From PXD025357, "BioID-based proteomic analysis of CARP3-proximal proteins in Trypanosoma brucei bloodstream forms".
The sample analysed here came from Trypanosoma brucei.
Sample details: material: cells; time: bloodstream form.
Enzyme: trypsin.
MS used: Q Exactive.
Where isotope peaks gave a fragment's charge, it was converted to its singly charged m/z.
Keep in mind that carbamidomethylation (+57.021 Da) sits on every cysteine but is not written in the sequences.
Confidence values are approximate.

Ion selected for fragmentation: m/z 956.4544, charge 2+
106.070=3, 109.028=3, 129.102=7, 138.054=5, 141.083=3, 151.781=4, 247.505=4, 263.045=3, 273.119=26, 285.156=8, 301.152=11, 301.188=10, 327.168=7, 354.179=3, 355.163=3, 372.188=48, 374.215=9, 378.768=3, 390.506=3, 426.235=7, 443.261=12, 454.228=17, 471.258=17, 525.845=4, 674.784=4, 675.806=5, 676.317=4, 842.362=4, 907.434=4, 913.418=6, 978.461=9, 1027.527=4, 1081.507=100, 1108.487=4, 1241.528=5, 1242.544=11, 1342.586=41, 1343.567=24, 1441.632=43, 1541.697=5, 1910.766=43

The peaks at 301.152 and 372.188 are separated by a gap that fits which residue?
Taking the difference yields 71.036, in agreement with alanine (A), residue mass 71.037.

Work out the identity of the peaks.
374.22 is y3 | 913.42 is y7 | 1081.51 is y9 | 1241.53 is y10 | 1342.59 is y11 | 301.15 is b3 | 372.19 is b4 | 471.26 is b5 | 354.18 is b4-H2O | 355.16 is b4-NH3 | 454.23 is b5-NH3 | 443.26 is a5 | 273.12 is internal SNA | 285.16 is internal NAV

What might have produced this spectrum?
1. VSNAVVTCPAYFNDAQR | very high

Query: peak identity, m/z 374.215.
m/z 374.215 is labelled y3, which refers to the last 3 residues (AQR), charge 1+.

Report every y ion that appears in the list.
y3, y7, y9, y10 and y11.

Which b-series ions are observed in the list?
b3, b4 and b5.